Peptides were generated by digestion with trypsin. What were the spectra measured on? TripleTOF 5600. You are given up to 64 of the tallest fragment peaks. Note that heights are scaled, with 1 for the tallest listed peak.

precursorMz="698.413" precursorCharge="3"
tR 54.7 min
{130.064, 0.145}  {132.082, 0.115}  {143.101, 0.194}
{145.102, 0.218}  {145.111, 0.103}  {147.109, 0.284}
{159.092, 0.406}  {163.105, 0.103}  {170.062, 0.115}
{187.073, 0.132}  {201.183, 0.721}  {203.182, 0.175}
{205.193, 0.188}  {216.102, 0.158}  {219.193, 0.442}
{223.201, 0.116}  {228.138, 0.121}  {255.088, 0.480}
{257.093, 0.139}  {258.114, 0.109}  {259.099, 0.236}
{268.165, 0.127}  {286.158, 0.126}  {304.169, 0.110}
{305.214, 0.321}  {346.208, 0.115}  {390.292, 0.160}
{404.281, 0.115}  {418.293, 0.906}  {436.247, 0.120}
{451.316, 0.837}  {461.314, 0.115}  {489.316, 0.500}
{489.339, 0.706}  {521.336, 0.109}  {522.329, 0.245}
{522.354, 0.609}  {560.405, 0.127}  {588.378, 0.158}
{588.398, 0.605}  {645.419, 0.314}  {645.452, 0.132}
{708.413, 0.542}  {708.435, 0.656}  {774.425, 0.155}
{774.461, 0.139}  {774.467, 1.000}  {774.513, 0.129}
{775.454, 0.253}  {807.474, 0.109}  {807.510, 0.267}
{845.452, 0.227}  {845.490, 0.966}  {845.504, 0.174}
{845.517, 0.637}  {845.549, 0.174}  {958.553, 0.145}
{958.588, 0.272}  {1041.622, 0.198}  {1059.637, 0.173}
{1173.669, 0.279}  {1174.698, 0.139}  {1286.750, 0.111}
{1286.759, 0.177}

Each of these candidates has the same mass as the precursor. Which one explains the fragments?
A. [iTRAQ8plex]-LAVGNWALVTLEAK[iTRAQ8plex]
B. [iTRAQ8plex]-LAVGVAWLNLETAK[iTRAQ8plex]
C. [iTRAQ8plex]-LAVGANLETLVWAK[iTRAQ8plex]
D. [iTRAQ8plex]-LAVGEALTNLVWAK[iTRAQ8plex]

D ([iTRAQ8plex]-LAVGEALTNLVWAK[iTRAQ8plex]).

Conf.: near certain, 99%
Annotation:
mz,ion
774.467,b5
418.293,b1
451.316,y1
489.339,b2
708.435,y3
522.354,y2
588.398,b3
159.092,immonium W
305.214,cleaved tag
645.419,b4
1173.669,b9
958.588,b7
807.510,y4
1041.622,b8-H2O
1286.759,b10
845.504,b6
1059.637,b8
187.073,GE internal
560.405,a3
346.208,y3-NH3 2+